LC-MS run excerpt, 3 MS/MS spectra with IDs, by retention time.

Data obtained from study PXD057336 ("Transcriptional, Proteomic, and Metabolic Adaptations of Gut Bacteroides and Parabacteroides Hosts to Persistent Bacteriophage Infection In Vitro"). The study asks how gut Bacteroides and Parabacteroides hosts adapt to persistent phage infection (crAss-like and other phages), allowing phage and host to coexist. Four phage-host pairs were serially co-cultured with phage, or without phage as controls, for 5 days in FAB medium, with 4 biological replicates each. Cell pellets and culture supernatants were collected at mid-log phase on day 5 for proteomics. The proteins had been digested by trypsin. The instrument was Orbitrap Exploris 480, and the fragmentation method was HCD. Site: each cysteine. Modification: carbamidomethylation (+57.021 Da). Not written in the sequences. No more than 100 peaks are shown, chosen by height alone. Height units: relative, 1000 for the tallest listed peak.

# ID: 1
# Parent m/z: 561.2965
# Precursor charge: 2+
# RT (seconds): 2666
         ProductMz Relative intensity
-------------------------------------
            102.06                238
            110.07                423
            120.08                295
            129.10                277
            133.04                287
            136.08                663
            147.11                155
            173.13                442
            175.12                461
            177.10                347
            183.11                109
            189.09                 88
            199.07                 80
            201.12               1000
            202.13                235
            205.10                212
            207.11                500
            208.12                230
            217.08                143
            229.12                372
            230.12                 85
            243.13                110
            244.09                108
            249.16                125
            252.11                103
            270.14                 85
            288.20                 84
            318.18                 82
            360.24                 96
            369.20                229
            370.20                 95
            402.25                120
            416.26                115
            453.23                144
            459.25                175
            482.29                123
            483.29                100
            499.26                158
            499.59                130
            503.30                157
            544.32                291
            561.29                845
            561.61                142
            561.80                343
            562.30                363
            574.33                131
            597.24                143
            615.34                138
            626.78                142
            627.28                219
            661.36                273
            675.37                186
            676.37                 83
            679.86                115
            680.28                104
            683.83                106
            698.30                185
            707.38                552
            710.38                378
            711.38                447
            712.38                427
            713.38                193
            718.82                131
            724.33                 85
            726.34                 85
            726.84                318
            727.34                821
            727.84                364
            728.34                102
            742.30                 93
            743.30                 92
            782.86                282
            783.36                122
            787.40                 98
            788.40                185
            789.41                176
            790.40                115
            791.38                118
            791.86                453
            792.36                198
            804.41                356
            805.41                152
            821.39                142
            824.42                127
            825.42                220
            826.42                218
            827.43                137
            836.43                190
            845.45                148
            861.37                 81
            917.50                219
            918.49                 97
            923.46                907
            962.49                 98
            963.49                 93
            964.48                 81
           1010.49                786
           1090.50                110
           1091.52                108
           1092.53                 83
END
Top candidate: GFLEEGDKVK
Confidence in the match: 0.90
Species: Bacteroides intestinalis | Order taken from the database: G1-F2, E5-V9
Marked peaks: 147.11 [y1+]; 675.37 [y6+]; 804.41 [y7+]; 917.50 [y8+]; 459.25 [y8++]; 205.10 [b2+]; 318.18 [b3+]; 129.10 [y1-H2O+]; 177.10 [a2+]; 102.06 [immonium E]; 120.08 [immonium F]; 676.37 [y6+ M+1]; 805.41 [y7+ M+1]; 918.49 [y8+ M+1]
Likely interfering peptide: HGCLETYCSATGVAR [z=3] - 175.12 [y1+]; 402.25 [y4+]; 503.30 [y5+]; 574.33 [y6+]; 597.24 [b5+]; 661.36 [y7+]; 698.30 [b6+]; 821.39 [y8+]

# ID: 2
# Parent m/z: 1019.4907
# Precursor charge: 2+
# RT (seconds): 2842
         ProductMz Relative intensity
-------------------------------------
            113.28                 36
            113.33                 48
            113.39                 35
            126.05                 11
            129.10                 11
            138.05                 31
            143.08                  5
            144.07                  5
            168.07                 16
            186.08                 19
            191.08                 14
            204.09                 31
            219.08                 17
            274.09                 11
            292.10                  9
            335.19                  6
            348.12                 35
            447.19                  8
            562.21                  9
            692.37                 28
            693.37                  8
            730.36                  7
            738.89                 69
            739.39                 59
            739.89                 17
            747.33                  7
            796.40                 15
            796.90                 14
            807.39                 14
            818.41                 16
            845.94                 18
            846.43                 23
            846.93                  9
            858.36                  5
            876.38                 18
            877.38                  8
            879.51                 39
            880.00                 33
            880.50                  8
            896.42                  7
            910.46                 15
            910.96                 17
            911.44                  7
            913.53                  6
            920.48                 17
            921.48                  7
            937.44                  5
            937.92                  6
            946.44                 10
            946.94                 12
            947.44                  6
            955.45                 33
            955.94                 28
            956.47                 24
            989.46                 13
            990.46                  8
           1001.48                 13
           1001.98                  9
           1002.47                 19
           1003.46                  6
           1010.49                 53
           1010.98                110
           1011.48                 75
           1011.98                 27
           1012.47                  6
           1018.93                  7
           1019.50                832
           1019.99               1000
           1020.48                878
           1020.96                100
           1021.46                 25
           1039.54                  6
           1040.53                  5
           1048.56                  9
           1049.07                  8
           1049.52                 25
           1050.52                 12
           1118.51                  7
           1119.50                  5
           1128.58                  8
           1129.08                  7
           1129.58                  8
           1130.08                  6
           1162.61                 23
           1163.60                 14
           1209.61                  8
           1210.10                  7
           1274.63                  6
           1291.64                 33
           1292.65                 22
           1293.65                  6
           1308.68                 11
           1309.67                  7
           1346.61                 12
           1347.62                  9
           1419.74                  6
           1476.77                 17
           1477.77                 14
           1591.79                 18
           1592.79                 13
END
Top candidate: SMEVDGKEIEIDRSNSTK
Confidence in the match: 0.99
Order taken from the database: S1-M2, R13-N15, S16-T17
Marked peaks: 335.19 [y3+]; 692.37 [y6+]; 807.39 [y7+]; 920.48 [y8+]; 1049.52 [y9+]; 1162.61 [y10+]; 1291.64 [y11+]; 1419.74 [y12+]; 1476.77 [y13+]; 738.89 [y13++]; 1591.79 [y14+]; 796.40 [y14++]; 845.94 [y15++]; 910.46 [y16++]; 219.08 [b2+]; 348.12 [b3+]; 447.19 [b4+]; 562.21 [b5+]; 747.33 [b7+]; 876.38 [b8+]; 989.46 [b9+]; 1118.51 [b10+]; 1346.61 [b12+]; 946.44 [b17++]; 129.10 [y1-H2O+]; 1274.63 [y11-NH3+]; 858.36 [b8-H2O+]; 937.44 [b17-H2O++]; 937.92 [b17-NH3++]; 191.08 [a2+]; 1010.49 [precursor-H2O++]; 1010.98 [precursor-NH3++]; 1019.50 [precursor++]; 693.37 [y6+ M+1]; 739.39 [y13++ M+1]; 739.89 [y13++ M+2]; 796.90 [y14++ M+1]; 846.43 [y15++ M+1]; 846.93 [y15++ M+2]; 877.38 [b8+ M+1]; 910.96 [y16++ M+1]; 921.48 [y8+ M+1]; 946.94 [b17++ M+1]; 947.44 [b17++ M+2]; 990.46 [b9+ M+1]; 1011.48 [precursor-NH3++ M+1]; 1011.98 [precursor-NH3++ M+2]; 1019.99 [precursor++ M+1]; 1050.52 [y9+ M+1]; 1292.65 [y11+ M+1]; 1293.65 [y11+ M+2]; 1477.77 [y13+ M+1]; 1592.79 [y14+ M+1]

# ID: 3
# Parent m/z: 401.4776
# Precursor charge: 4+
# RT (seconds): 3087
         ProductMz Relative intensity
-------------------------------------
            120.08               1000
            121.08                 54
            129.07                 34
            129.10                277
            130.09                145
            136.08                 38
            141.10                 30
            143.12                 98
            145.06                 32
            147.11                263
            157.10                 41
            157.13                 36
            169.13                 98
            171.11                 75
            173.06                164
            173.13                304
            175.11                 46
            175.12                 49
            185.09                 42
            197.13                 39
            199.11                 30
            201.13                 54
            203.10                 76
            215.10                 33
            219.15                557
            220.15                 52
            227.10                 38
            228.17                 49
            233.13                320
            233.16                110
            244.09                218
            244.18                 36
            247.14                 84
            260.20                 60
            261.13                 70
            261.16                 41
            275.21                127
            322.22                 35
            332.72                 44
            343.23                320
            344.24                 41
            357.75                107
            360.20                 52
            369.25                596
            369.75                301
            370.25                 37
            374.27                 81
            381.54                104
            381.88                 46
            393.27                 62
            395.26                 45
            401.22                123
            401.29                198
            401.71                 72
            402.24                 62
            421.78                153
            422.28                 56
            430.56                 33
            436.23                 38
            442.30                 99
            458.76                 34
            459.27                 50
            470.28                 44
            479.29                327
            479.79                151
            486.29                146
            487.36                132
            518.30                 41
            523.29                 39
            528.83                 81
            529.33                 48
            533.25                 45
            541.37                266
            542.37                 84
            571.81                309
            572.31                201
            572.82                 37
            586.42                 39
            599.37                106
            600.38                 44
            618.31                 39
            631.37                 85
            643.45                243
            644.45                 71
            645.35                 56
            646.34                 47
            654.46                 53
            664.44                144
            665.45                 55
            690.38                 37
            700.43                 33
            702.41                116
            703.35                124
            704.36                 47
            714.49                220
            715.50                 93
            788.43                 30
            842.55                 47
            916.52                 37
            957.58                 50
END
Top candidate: SLLFPEKEKNELR
Confidence in the match: 0.99
Order taken from the database: S1-L2, E8-L12
Marked peaks: 175.12 [y1+]; 788.43 [y6+]; 916.52 [y7+]; 458.76 [y7++]; 523.29 [y8++]; 571.81 [y9++]; 381.54 [y9+++]; 645.35 [y10++]; 430.56 [y10+++]; 201.13 [b2+]; 173.13 [a2+]; 120.08 [immonium F]; 121.08 [immonium F M+1]; 381.88 [y9+++ M+1]; 572.31 [y9++ M+1]; 572.82 [y9++ M+2]
Likely interfering peptide: M(ox)IVVPVK [z=2] - 147.11 [y1+]; 261.13 [b2+]; 343.23 [y3+]; 360.20 [b3+]; 442.30 [y4+]; 459.27 [b4+]; 541.37 [y5+]; 654.46 [y6+]